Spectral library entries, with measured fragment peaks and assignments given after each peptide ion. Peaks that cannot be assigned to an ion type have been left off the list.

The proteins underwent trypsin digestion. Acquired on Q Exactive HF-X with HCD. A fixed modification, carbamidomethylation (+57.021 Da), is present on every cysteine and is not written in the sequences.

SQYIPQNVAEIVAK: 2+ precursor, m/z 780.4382
102.057 ... 2 "imm(E)"; 129.104 ... 5 "y1-H2O"; 136.078 ... 14 "imm(Y)"; 143.120 ... 3 "int VA-CO"; 147.115 ... 5 "y1"; 171.115 ... 4 "int VA"; 199.074 ... 5 "b2-NH3"; 215.141 ... 2 "int EI-CO"; 216.101 ... 94 "b2"; 218.153 ... 3 "y2"
226.122 ... 4 "int PQ"; 243.136 ... 3 "int EI"; 249.163 ... 11 "int YI-CO"; 277.158 ... 2 "int YI"; 300.161 ... 3 "int VAE"; 317.223 ... 3 "y3"; 340.166 ... 4 "int PQN"; 351.170 ... 4 "a3"; 362.139 ... 4 "b3-NH3"; 379.166 ... 100 "b3"
430.308 ... 3 "y4"; 439.235 ... 6 "int PQNV"; 464.257 ... 8 "a4"; 492.252 ... 8 "b4"; 534.813 ... 19 "y10^2+"; 559.353 ... 3 "y5"; 591.357 ... 3 "y11^2+"; 630.396 ... 7 "y6"; 639.318 ... 7 "int PQNVAE"; 843.510 ... 4 "y8"
1068.618 ... 93 "y10"; 1181.704 ... 6 "y11"; 1344.768 ... 6 "y12"
Confidence: secure

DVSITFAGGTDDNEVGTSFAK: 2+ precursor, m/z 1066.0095
120.083 ... 10 "imm(F)"; 147.115 ... 12 "y1"; 187.110 ... 24 "a2"; 201.126 ... 10 "y2-NH3"; 215.106 ... 31 "b2"; 215.141 ... 7 "int IT"; 218.153 ... 15 "y2"; 221.131 ... 9 "int TF-CO"; 249.127 ... 14 "int TF"; 284.129 ... 60 "b3-H2O"
284.165 ... 19 "int SIT-H2O"; 302.139 ... 44 "b3"; 302.176 ... 19 "int SIT"; 365.224 ... 11 "y3"; 397.214 ... 37 "b4-H2O"; 415.225 ... 10 "b4"; 452.257 ... 25 "y4"; 498.262 ... 24 "b5-H2O"; 516.272 ... 30 "b5"; 553.304 ... 10 "y5"
610.328 ... 67 "y6"; 645.334 ... 14 "b6-H2O"; 663.342 ... 6 "b6"; 709.397 ... 27 "y7"; 716.371 ... 10 "b7-H2O"; 734.381 ... 8 "b7"; 734.842 ... 6 "y15^2+"; 838.440 ... 10 "y8"; 952.487 ... 18 "y9"; 1182.538 ... 20 "y11"
1283.588 ... 15 "y12"; 1340.613 ... 32 "y13"; 1379.627 ... 11 "y14-H2O"; 1397.636 ... 100 "y14"; 1450.669 ... 6 "y15-H2O"; 1468.673 ... 61 "y15"; 1615.743 ... 29 "y16"; 1716.792 ... 23 "y17"
Confidence: secure